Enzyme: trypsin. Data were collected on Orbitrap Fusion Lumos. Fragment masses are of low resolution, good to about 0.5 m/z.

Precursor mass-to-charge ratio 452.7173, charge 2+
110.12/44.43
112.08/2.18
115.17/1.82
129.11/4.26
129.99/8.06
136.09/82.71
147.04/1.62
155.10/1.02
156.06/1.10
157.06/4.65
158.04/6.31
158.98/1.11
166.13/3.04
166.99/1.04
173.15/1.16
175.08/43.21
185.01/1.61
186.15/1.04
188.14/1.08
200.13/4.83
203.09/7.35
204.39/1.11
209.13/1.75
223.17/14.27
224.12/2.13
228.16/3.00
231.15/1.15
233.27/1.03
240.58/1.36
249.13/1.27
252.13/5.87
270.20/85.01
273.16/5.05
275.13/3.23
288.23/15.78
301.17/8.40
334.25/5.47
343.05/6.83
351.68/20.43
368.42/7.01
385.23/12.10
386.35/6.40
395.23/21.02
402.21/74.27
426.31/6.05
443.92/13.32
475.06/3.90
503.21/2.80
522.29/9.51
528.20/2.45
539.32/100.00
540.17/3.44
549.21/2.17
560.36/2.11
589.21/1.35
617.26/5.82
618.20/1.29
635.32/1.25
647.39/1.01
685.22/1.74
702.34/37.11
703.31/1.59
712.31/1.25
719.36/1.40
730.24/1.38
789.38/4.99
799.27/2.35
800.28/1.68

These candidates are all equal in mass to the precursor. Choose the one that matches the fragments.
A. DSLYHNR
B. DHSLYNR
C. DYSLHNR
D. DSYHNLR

D.

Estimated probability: 99%
Fragment matches: y2 288.23; y3 402.21; y4 539.32; y5 702.34; y5++ 351.68; y6 789.38; y6++ 395.23; b2 203.09; b4 503.21; b5 617.26; y1-H2O 157.06; y1-NH3 158.04; y3-NH3 385.23; y4-NH3 522.29; a2 or y1 175.08; y2-H2O or y4++ 270.20; precursor-H2O++ 443.92; Imm-H 110.12; Imm-Y 136.09; y4 isotope 540.17; b5 isotope 618.20; y5 isotope 703.31